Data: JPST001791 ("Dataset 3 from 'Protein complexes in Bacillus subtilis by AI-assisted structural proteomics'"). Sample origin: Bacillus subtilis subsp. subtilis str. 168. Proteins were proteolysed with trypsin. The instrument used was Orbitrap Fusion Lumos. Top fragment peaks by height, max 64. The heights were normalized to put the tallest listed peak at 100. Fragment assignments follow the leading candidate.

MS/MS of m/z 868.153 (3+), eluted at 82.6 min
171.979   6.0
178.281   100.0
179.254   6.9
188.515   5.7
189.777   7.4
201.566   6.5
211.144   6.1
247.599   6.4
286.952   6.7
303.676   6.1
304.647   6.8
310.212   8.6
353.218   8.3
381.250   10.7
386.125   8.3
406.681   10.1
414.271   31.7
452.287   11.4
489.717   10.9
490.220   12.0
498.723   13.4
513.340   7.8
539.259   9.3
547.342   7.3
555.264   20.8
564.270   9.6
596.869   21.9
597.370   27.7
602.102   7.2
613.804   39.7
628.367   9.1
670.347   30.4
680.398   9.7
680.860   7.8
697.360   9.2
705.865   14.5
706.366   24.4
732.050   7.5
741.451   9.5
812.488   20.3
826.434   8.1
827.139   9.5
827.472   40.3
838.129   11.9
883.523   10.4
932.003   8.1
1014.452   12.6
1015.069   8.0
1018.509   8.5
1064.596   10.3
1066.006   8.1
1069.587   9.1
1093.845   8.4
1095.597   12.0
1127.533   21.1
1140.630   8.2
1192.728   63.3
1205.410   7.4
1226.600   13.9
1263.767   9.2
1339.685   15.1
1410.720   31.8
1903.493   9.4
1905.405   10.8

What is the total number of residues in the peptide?
27 residues.

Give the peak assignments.
mz,ion
414.271,y4
513.340,y5 +V
628.367,y6 +D
741.451,y7 +L
812.488,y8 +A
883.523,y9 +A
1192.728,y12 +PLV
596.869,y12++
1263.767,y13 +A
539.259,b6
406.681,b9++ +GDT
1014.452,b11 +TT
1127.533,b12 +L
564.270,b12++
1226.600,b13 +V
613.804,b13++
1339.685,b14 +L
670.347,b14++
1410.720,b15 +A
705.865,b15++
498.723,b11-H2O++
555.264,b12-H2O++
211.144,internal PL
310.212,internal PLV
381.250,internal VLAP
452.287,internal PLVAA
597.370,y12++ isotope
706.366,b15++ isotope

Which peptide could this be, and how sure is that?
1. HSTGGVGDTTTLVLAPLVAALDVPVAK - 0.99

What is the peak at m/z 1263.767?
The ion observed at m/z 1263.767 is y13. It represents the last 13 residues (APLVAALDVPVAK), charge 1+.

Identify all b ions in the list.
b6, b9, b11, b12, b13, b14 and b15.